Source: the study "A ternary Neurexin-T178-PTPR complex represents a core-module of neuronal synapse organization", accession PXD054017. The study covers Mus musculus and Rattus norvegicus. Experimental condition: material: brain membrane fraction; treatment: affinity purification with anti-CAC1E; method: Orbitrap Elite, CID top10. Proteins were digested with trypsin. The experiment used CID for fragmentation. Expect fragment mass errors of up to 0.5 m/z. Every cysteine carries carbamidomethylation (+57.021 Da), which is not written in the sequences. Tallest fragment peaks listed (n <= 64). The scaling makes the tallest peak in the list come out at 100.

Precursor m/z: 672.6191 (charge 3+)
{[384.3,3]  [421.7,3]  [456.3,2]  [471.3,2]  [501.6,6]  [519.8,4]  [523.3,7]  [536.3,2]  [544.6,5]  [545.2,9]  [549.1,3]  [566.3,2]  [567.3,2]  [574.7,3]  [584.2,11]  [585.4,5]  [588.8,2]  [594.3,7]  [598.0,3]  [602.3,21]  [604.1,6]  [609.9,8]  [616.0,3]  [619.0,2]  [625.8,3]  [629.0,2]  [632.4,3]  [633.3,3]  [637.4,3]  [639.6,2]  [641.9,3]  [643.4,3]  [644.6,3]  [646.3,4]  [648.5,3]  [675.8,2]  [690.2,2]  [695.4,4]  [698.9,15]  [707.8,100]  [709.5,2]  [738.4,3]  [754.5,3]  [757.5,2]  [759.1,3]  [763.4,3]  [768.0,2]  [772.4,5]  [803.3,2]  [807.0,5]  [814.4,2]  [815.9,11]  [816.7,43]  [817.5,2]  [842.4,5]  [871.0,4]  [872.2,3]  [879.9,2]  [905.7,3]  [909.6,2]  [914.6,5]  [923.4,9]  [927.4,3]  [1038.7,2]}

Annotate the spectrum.
523.3 = y4+ | 594.3 = y5+ +A | 695.4 = y6+ +T | 842.4 = y7+ +M(ox) | 545.2 = y9++ +SC | 707.8 = y12++ +PDL | 772.4 = y13++ +E | 815.9 = y14++ +S | 923.4 = y16++ +SQ | 602.3 = b6+ | 814.4 = b8+ +PD | 927.4 = b9+ +L | 698.9 = y12-H2O++ | 456.3 = b5-NH3+ | 584.2 = b6-H2O+ | 585.4 = b6-H2O+ isotope

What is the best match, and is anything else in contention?
GISQSEPDLSCM(ox)TANM(ox)DK [very high, 99%]

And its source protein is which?
Voltage-dependent R-type calcium channel subunit alpha-1E (Cacna1e, Q61290, Mus musculus), residues 1047 to 1064.